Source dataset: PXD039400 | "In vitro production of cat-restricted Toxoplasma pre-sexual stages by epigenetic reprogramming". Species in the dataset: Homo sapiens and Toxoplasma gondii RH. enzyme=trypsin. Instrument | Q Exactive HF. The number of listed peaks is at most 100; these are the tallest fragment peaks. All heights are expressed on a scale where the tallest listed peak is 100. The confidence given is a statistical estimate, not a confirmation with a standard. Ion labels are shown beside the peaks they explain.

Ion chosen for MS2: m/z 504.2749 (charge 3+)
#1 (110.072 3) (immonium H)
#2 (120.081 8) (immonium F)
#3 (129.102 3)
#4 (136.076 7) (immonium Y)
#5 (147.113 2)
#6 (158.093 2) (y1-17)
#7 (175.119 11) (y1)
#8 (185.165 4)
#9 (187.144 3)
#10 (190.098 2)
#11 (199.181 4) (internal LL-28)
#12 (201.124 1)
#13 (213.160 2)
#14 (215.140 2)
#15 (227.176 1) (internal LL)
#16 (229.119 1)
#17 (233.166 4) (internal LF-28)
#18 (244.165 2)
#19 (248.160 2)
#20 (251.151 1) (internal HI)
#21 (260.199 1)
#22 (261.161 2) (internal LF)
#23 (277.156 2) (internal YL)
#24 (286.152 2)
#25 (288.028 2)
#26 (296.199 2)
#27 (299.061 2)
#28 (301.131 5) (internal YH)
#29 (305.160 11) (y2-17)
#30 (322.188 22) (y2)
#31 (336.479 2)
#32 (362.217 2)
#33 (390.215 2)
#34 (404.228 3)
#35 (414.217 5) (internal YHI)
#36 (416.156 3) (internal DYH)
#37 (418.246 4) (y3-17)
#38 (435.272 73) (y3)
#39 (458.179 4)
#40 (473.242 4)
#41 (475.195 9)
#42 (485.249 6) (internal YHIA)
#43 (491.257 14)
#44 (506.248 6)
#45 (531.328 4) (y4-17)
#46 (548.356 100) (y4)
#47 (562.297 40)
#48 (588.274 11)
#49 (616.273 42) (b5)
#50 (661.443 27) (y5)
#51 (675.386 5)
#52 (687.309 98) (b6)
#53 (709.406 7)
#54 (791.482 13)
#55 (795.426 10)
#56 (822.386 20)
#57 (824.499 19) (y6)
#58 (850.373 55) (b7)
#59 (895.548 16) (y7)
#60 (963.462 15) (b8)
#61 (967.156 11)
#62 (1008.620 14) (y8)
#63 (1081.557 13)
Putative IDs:
* SDYHIAYLLLFR - near certain
Chemical formula: C73H107N17O18
Calculated mass: 1509.7980 Da
Error: +3.2 ppm
Explained intensity: 73%
Cleavages seen: 8 of 11
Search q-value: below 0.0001
Species: Toxoplasma gondii
Neutral mass: 1509.803 Da